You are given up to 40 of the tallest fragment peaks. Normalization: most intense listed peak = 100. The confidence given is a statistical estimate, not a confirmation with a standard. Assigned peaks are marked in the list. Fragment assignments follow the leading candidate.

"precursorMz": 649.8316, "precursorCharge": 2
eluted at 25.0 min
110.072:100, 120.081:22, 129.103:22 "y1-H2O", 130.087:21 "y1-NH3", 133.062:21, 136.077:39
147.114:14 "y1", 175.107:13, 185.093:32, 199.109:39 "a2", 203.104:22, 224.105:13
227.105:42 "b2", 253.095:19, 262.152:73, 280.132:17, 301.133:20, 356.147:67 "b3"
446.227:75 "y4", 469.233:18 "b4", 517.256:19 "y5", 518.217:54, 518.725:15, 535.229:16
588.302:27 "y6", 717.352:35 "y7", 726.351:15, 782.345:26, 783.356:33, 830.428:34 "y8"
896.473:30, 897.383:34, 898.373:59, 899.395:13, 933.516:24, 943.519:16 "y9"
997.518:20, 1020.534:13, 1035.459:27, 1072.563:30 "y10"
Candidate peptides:
* PEEIIEAAPSDK	firm
Modified residues: none
Chemical formula: C56H91N13O22
Error: +6.5 ppm
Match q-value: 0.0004
Cleavage: one end was not made by the enzyme
Order taken from the database: P1-E2, P9-D11

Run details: Species: Saccharomyces cerevisiae. Sample details: material: mitochondria; genotype: wild type; method: Orbitrap Exploris 480, DDA positive mode. Protease: trypsin. MS/MS fragmentation: HCD.